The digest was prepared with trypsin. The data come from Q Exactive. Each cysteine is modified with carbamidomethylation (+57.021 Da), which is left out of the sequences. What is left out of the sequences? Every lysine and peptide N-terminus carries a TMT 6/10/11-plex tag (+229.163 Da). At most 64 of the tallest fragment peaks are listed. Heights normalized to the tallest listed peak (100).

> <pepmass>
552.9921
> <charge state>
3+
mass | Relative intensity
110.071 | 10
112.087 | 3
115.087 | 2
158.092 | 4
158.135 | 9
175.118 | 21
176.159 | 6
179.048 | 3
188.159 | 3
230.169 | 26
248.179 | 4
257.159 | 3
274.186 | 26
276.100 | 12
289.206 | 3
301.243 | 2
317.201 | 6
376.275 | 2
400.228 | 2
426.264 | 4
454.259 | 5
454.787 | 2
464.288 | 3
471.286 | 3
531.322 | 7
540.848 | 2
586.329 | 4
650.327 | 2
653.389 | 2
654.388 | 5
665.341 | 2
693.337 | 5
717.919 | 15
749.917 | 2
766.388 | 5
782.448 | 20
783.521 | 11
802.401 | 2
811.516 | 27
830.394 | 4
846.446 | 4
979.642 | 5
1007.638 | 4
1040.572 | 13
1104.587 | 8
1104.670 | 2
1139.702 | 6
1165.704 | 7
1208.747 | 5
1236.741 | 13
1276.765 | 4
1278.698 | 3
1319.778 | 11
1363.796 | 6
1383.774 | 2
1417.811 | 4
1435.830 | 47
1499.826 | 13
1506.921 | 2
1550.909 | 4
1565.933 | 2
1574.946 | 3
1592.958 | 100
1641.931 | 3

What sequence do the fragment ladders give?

Precursor neutral mass is 1655.954 Da (m/z 552.9921, charge state 3+).

We read the y series from the C-terminus, starting from water plus a proton (19.018):
y1 175.118: +156.100 = R
y2 274.186: +99.068 = V
y? 650.327: +376.141 = a gap of unknown composition
y? 846.446: +196.119 = a mass that would fit P + V
Remaining mass between the last y ion and MH+: 810.52 = a gap of unknown composition

b-ion series, N-terminus onward, starting at 1.007 (a proton):
b1 317.201: +316.194 = S with the terminal +229.16
b2 454.259: +137.058 = H
b3 811.516: +357.257 = K(+229.16)
b5 1007.638: +196.122 = a mass that would fit P + V
b7 1165.704: +158.066 = a mass that would fit A + S, or G + T
b8 1236.741: +71.037 = A
b9 1383.774: +147.033 = M(+15.99)
MH+ minus water minus the last b ion: 255.18 = a mass that would fit R + V

What the steps support is SHK(196.122 Da)(158.066 Da)AM[Oxidation]VR; they leave the rest open.

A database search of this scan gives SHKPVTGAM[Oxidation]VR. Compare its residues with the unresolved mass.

196.122 Da is PV, whose residues add up to 196.121.
158.066 Da is TG, whose residues add up to 158.069.
Total: 1655.955 Da calculated, 1655.954 Da from the precursor.

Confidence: very high
Fragment ions: 110.071 is imm H, 112.087 is imm R-17, 158.092 is y1-17, 175.118 is y1, 230.169 is intact tag, 257.159 is y2-17, 274.186 is y2, 276.100 is internal GAM[Oxidation], 289.206 is a1, 317.201 is b1, 426.264 is a2, 454.259 is b2, 454.787 is b4(2+), 586.329 is y6-64, 650.327 is y6, 782.448 is y8-64, 783.521 is a3, 811.516 is b3, 846.446 is y8, 979.642 is a5, 1007.638 is b5, 1139.702 is y9-64, 1165.704 is b7, 1208.747 is a8, 1236.741 is b8, 1276.765 is y10-64, 1319.778 is b9-64, 1383.774 is b9